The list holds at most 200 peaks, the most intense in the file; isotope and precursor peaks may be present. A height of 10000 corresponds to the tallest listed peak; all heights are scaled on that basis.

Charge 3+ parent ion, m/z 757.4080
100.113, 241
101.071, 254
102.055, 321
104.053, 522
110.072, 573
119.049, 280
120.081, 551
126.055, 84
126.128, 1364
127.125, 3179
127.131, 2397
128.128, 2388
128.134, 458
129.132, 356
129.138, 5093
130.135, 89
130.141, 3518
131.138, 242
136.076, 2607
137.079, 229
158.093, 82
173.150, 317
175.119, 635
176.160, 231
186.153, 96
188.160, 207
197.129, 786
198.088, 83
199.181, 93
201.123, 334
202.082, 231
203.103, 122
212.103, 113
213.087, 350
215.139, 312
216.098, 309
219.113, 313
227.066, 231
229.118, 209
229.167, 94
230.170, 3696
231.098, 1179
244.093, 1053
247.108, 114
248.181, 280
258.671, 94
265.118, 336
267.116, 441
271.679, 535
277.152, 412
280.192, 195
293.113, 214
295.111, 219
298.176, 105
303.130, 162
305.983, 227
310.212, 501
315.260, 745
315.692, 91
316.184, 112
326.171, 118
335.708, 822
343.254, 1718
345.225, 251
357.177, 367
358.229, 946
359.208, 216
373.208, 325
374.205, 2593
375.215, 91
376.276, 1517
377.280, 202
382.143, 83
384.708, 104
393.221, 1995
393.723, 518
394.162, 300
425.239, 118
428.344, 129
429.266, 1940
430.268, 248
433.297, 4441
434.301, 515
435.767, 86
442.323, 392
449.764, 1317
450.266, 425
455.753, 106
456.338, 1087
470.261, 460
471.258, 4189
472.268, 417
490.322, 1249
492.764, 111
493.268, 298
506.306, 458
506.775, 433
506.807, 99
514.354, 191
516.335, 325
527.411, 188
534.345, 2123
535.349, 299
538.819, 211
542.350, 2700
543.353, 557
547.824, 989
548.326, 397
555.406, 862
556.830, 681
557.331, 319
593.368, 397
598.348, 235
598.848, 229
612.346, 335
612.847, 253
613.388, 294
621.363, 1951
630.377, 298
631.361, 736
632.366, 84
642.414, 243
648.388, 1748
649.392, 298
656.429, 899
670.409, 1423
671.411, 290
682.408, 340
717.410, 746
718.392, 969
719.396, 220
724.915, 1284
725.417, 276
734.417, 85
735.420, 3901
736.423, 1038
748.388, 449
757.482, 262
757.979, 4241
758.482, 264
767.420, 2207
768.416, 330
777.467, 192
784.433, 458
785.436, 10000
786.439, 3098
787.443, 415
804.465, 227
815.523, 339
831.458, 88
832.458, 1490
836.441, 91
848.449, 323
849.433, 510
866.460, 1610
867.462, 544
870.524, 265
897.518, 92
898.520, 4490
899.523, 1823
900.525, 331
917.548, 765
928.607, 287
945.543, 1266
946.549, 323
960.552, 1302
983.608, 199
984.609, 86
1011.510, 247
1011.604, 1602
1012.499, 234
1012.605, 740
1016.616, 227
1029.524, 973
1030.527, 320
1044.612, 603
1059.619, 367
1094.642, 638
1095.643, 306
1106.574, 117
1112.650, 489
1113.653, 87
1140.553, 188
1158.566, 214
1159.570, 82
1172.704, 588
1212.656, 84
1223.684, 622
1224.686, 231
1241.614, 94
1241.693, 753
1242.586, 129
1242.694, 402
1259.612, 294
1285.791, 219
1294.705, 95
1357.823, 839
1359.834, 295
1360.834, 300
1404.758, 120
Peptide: (tmt)-QALQDLLTEYMSNTGK(tmt)
Certainty: 99%
Modifications: a TMT 6/10/11-plex tag on the N-terminus and a TMT 6/10/11-plex tag on K16
Chemical formula: C93[13C]8H166N22[15N]2O32S
Calculated monoisotopic mass: 2269.2030 Da
Explained intensity: 65%
Cleavages seen: 15 of 15
Protein: Catenin alpha-3 (Ctnna3, Q65CL1)
Position in protein: 337-352
Fragment ions:
imm Q	101.071
imm E	102.055
imm M	104.053
reporter	126.128
reporter	127.125
reporter	127.131
reporter	128.128
reporter	128.134
reporter	129.132
reporter	129.138
reporter	130.135
reporter	130.141
reporter	131.138
imm Y	136.076
imm Y iso1	137.079
int LT-H2O	197.129
int NT-H2O	198.088
int DL-CO	201.123
int SN	202.082
int TE-CO	203.103
int TE-H2O	213.087
int LT	215.139
int NT	216.098
int DL	229.118
tag ion	230.170
int TE	231.098
int QD	244.093
y3-H2O^2	258.671
int EY-CO	265.118
int YM-CO	267.116
int EY	293.113
int YM	295.111
int SNT	303.130
y4-H2O^2	315.692
y4-NH3^2	316.184
int LQD	357.177
b1	358.229
y5-H2O^2	359.208
y1	376.276
y1 iso1	377.280
int YMS	382.143
int TEY	394.162
b2	429.266
b2 iso1	430.268
y2	433.297
y2 iso1	434.301
int LQDL	470.261
a3	514.354
y3-H2O	516.335
y3	534.345
y3 iso1	535.349
b3	542.350
b3 iso1	543.353
y4-H2O	630.377
y4-NH3	631.361
y4-NH3 iso1	632.366
a4	642.414
y4	648.388
y4 iso1	649.392
b4	670.409
b4 iso1	671.411
y5-H2O	717.410
y5-NH3	718.392
y5-NH3 iso1	719.396
y5	735.420
y5 iso1	736.423
b5-H2O	767.420
b5	785.436
b5 iso1	786.439
b5 iso2	787.443
y6-H2O	848.449
y6-NH3	849.433
y6	866.460
y6 iso1	867.462
a6	870.524
b6	898.520
b6 iso1	899.523
b6 iso2	900.525
a7	983.608
a7 iso1	984.609
y7-H2O	1011.510
b7	1011.604
y7-NH3	1012.499
b7 iso1	1012.605
y7	1029.524
y7 iso1	1030.527
b8-H2O	1094.642
b8-H2O iso1	1095.643
b8	1112.650
b8 iso1	1113.653
y8-H2O	1140.553
y8	1158.566
y8 iso1	1159.570
b9-H2O	1223.684
b9-H2O iso1	1224.686
y9-H2O	1241.614
b9	1241.693
y9-NH3	1242.586
b9 iso1	1242.694
y9	1259.612
b10	1404.758

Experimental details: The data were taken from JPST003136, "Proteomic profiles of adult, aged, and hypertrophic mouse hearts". The sample derives from Mus musculus. Sample details: strain: C57BL/6J; material: heart left ventricle. The protease used was trypsin. The mass spectrometer used was Q Exactive, with HCD as the fragmentation method.